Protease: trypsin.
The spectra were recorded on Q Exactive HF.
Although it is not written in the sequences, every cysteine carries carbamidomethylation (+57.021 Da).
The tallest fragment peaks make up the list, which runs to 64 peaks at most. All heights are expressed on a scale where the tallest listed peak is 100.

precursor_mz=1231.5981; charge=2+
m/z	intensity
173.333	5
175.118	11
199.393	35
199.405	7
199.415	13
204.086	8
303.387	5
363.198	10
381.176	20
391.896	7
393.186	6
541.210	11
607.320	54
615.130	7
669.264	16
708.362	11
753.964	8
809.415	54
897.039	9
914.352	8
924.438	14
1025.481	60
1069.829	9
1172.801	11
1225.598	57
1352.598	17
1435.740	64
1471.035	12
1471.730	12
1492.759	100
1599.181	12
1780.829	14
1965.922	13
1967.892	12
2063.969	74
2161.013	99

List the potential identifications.
ITSPPGECQGPITVTDTTPFSTR (prob. 99%)

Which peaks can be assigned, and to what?
175.118 [y1]; 363.198 [y3]; 381.176 [int(PPGE)]; 607.320 [y5]; 669.264 [int(PPGECQ)]; 708.362 [y6]; 809.415 [y7]; 924.438 [y8]; 1025.481 [y9]; 1225.598 [y11]; 1435.740 [y13]; 1492.759 [y14]; 1780.829 [y16]; 2063.969 [y19]; 2161.013 [y20]

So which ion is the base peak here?
Identity of m/z 1492.759: y14 - the last 14 residues (GPITVTDTTPFSTR), charge 1+.

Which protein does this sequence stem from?
non-specific serine/threonine protein kinase (A0A5K4ELN3), residues 4881 to 4903; it is shared, with other genes numbering 1.

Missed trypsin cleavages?
There are none.